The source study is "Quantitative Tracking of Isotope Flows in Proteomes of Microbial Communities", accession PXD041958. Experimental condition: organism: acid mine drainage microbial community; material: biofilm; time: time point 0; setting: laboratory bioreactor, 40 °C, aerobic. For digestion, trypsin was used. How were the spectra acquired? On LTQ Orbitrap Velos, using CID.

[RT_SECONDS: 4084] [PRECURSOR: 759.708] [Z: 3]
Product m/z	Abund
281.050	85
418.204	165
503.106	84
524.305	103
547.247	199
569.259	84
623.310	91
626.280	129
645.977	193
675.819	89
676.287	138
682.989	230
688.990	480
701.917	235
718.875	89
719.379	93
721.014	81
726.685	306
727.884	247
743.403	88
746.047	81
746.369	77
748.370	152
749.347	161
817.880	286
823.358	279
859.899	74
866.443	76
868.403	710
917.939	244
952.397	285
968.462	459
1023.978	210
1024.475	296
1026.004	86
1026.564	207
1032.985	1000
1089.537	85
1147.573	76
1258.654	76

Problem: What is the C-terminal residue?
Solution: R (arginine).

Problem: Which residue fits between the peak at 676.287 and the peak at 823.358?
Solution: Peak-to-peak difference 147.071; matches phenylalanine (F), residue mass 147.068.

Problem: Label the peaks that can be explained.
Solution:
mz,ion
418.204,y4
547.247,y5 +Q(deam)
676.287,y6 +Q(deam)
823.358,y7 +F
952.397,y8 +E
569.259,y10++ +GK
626.280,y11++ +N
675.819,y12++ +V
749.347,y13++ +F
817.880,y14++ +H
868.403,y15++ +T
917.939,y16++ +V
968.462,y17++ +T
645.977,y17+++
1032.985,y18++ +E
688.990,y18+++
1089.537,y19++ +L
726.685,y19+++
1026.564,b9
727.884,b13++
859.899,y15-NH3++
1023.978,y18-H2O++
1024.475,y18-NH3++
524.305,b5-H2O
718.875,b13-H2O++
719.379,b13-NH3++

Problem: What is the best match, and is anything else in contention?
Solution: VLETVTHFVNGKEFQ(deam)Q(deam)GGER, very strong